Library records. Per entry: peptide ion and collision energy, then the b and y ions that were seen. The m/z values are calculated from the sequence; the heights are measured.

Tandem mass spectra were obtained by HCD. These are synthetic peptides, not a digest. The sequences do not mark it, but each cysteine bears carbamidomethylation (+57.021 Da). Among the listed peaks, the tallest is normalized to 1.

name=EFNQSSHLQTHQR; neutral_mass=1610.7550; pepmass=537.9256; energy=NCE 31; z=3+
175.1190[0.29] <y_1+>
303.1775[0.17] <y_2+>
440.2365[0.18] <y_3+>
460.2465[0.25] <y_7++>
503.7625[0.29] <y_8++>
541.2841[0.28] <y_4+>
547.2785[1.00] <y_9++>
611.3078[0.26] <y_10++>
668.3293[0.95] <y_11++>
669.3427[0.34] <y_5+>
782.4268[0.23] <y_6+>
919.4857[0.08] <y_7+>
1093.5497[0.11] <y_9+>

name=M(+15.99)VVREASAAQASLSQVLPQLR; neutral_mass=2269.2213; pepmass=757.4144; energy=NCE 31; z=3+
175.1190[0.09] <y_1+>
247.1111[0.03] <b_2+>
288.2030[0.03] <y_2+>
346.1795[0.03] <b_3+>
395.1998[0.03] <b_7++>
416.2616[0.02] <y_3+>
430.7184[0.10] <b_8++>
466.2369[0.19] <b_9++>
470.7823[0.02] <y_8++>
513.3143[1.00] <y_4+>
530.2662[0.30] <b_10++>
565.7848[0.26] <b_11++>
609.3008[0.09] <b_12++>
626.3984[0.48] <y_5+>
631.3232[0.02] <b_5+>
665.8428[0.04] <b_13++>
702.3604[0.08] <b_6+>
709.3588[0.06] <b_14++>
725.4669[0.30] <y_6+>
773.3881[0.02] <b_15++>
789.3923[0.06] <b_7+>
822.9223[0.10] <b_16++>
853.5254[0.20] <y_7+>
860.4294[0.19] <b_8+>
931.4666[0.25] <b_9+>
940.5574[0.48] <y_8+>
1053.6415[0.09] <y_9+>
1059.5251[0.11] <b_10+>
1130.5623[0.10] <b_11+>
1140.6736[0.10] <y_10+>
1211.7107[0.05] <y_11+>
1217.5942[0.06] <b_12+>
1330.6783[0.05] <b_13+>
1417.7104[0.03] <b_14+>

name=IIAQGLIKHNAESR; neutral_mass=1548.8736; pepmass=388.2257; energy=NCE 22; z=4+
175.1190[0.01] <y_1+>
227.1754[0.08] <b_2+>
231.6190[0.01] <y_4++>
262.1510[0.05] <y_2+>
288.6404[0.01] <y_5++>
298.2125[0.01] <b_3+>
318.8420[0.01] <y_8+++>
356.5367[0.01] <y_9+++>
357.1699[0.05] <y_6++>
363.5573[0.01] <b_10+++>
375.5439[0.02] <y_10+++>
387.2364[0.01] <b_11+++>
391.1936[0.04] <y_3+>
418.2301[0.12] <y_11+++>
421.2174[0.06] <y_7++>
441.9091[1.00] <y_12+++>
462.2307[0.03] <y_4+>
477.7594[0.13] <y_8++>
479.6038[0.52] <y_13+++>
483.2926[0.02] <b_5+>
534.3015[0.04] <y_9++>
544.8324[0.01] <b_10++>
562.8122[0.80] <y_10++>
576.2736[0.04] <y_5+>
596.3766[0.01] <b_6+>
626.8415[0.15] <y_11++>
662.3600[0.16] <y_12++>
713.3325[0.05] <y_6+>
841.4275[0.01] <y_7+>
954.5115[0.01] <y_8+>